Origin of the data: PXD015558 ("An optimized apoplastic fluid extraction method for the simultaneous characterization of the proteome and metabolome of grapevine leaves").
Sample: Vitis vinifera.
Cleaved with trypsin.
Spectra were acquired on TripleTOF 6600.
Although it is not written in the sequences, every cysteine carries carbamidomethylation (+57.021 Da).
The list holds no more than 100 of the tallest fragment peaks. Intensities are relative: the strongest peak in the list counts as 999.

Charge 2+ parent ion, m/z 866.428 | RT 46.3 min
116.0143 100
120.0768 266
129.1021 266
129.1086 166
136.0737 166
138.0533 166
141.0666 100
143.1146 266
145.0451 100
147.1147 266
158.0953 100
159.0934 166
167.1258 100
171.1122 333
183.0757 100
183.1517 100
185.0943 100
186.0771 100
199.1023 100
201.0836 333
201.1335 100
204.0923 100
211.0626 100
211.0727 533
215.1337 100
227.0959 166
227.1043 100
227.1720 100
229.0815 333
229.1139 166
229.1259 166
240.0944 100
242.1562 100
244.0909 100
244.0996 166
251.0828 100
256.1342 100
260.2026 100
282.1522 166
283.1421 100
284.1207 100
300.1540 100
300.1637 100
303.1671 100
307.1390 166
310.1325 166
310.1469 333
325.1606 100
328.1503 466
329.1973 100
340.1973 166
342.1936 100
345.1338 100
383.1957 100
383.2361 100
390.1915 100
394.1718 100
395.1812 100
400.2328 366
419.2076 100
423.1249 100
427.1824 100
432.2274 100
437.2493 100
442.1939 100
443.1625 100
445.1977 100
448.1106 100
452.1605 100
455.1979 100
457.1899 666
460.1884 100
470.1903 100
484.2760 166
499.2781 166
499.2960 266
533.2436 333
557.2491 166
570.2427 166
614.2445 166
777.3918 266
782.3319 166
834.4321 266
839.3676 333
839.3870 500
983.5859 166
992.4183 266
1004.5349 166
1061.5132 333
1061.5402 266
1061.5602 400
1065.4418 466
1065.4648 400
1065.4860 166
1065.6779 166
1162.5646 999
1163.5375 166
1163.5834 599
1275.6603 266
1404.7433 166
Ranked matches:
1) [+26.0157]-DSVEITGGLGYDVPAGR (confidence 90%)
Modifications: an acetaldehyde adduct on the N-terminus
Bond coverage: 11 of 16
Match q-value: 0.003
Observed mass: 1730.841 Da
Peak identities:
136.0737  Y immonium
158.0953  y1-NH3
201.0836  a2
211.0727  b2-H2O
229.0815  b2
300.1540  a3
303.1671  y3
310.1469  b3-H2O
328.1503  b3
383.1957  y4-NH3
400.2328  y4
457.1899  b4
499.2960  y5
777.3918  y7
834.4321  y8
1004.5349  y10
1061.5402  y11
1162.5646  y12
1163.5834  y12 13C
1275.6603  y13
1404.7433  y14